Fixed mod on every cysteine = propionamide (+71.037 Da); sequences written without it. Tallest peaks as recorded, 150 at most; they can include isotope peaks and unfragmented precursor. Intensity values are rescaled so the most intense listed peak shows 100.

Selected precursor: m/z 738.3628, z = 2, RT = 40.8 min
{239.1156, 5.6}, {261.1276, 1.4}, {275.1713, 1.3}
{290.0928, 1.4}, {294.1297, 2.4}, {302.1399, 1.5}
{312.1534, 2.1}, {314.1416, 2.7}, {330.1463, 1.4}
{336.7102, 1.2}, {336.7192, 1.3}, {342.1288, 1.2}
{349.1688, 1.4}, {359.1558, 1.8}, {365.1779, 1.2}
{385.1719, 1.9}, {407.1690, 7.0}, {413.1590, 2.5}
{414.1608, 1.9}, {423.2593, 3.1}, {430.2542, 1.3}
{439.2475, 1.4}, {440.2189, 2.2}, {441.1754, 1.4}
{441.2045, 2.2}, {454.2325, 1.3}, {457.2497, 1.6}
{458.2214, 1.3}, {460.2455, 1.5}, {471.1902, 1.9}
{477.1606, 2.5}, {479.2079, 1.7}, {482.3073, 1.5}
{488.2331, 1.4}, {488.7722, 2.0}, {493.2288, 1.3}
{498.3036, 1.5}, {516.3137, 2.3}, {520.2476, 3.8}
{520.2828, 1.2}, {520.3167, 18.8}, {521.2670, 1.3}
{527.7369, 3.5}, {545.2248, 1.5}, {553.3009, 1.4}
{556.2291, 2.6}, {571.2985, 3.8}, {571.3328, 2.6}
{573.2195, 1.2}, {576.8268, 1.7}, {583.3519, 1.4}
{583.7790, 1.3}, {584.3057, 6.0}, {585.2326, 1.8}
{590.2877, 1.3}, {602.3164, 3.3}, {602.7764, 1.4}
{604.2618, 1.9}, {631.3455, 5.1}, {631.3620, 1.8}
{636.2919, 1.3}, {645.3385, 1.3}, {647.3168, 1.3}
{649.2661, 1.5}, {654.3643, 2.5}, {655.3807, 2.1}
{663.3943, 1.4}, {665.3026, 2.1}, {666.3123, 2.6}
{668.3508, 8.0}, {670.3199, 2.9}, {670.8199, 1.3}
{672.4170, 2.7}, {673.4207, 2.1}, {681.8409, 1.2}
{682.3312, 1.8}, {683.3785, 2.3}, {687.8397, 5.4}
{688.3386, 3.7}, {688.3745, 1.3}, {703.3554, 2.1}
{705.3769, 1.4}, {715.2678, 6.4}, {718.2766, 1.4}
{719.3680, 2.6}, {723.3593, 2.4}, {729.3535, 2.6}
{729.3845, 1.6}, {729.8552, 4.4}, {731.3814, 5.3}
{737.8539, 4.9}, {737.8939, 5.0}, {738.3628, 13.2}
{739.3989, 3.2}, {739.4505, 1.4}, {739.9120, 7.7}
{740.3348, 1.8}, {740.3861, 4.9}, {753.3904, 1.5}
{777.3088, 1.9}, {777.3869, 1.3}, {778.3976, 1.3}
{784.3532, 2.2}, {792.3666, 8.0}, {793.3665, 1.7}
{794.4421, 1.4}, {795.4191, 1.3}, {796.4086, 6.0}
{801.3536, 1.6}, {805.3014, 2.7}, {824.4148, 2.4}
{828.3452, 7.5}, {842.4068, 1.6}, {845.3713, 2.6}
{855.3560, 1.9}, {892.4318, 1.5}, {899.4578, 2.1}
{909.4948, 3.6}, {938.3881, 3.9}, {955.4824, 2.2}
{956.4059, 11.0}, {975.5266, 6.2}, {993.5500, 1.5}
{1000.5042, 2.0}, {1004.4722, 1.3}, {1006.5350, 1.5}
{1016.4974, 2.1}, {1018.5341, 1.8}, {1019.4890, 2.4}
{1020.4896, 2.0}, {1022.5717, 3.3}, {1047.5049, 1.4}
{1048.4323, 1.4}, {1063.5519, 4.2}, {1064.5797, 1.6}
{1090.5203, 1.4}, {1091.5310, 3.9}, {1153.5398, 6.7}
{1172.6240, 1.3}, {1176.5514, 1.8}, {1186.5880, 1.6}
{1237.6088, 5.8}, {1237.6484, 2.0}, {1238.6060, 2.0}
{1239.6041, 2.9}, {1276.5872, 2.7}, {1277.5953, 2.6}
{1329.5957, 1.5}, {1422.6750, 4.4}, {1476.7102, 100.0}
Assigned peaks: b2+ 239.1156, a3+ 385.1719, b3+ 413.1590, y3+ 423.2593, internal CGNM 477.1606, y4+ 520.3167, y5-NH3+ 631.3455, b11++ 665.3026, y11++ 687.8397, y11++ isotope 688.3386, b6+ 715.2678, precursor-H2O++ 729.3535, precursor-NH3++ 729.8552, precursor++ 738.3628, b7+ 828.3452, b8-H2O+ 938.3881, b8+ 956.4059, y8+ 1006.5350, y9+ 1063.5519, y10+ 1237.6088, y10+ isotope 1238.6060, y10+ 2nd isotope 1239.6041, b11+ 1329.5957
Putative IDs:
1. THCGNMLQPYLK - 99%
Intensity explained: 23% | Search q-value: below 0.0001 | Source protein: Phytanoyl-CoA hydroxylase-interacting protein (PHYHIP, Q92561) | Neutral mass: 1474.711 Da

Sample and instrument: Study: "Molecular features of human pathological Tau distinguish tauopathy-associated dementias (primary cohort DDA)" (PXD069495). Taxonomy: Homo sapiens. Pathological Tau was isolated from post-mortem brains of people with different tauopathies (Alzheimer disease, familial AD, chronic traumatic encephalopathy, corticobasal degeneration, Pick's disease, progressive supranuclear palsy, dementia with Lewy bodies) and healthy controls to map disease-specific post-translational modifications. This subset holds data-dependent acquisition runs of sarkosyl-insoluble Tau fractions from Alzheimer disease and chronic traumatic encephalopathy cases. Sample details: material: cerebral cortex; clinical group: Alzheimer disease; extract: sarkosyl-insoluble fraction. The proteins underwent trypsin digestion. Data acquired on timsTOF Pro.